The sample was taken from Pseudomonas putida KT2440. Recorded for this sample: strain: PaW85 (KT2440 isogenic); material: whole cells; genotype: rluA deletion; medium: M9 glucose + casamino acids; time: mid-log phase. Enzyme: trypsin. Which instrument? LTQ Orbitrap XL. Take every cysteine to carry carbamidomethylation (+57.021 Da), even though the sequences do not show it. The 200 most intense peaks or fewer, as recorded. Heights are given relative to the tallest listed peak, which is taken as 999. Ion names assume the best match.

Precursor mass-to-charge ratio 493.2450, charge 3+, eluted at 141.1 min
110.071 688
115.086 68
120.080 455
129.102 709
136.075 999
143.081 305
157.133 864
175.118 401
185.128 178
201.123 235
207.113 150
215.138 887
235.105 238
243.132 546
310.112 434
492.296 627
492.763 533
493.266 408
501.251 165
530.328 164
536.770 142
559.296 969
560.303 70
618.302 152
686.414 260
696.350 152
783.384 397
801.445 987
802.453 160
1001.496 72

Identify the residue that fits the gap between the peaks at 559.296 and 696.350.
The gap amounts to 137.054; the matching residue is histidine (H) at residue mass 137.059.

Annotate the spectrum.
ion	m/z
y1	175.12
y4	559.30
y5	696.35
y6	783.38
y8	1001.50
y8^2+	501.25
y9^2+	536.77
y10^2+	618.30
b2	243.13
a2	215.14
internal AA-28	115.09
internal AA	143.08
internal YA-28	207.11
internal YA	235.11
immonium H	110.07
immonium F	120.08
immonium Y	136.08
y4 isotope	560.30

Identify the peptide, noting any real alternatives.
IEYAAFSHPWTR
Match confidence: confident, 99%

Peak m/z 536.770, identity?
That peak, m/z 536.770, is y9^2+: the last 9 residues (AAFSHPWTR), charge 2+.

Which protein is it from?
[Ribosomal protein bS18]-alanine N-acetyltransferase (rimI, Q88Q01), residues 21 to 32.

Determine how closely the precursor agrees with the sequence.
The calculated m/z is 493.2456, so the error is -1.2 ppm.

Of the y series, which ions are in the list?
y1, y4, y5, y6, y8, y9 and y10.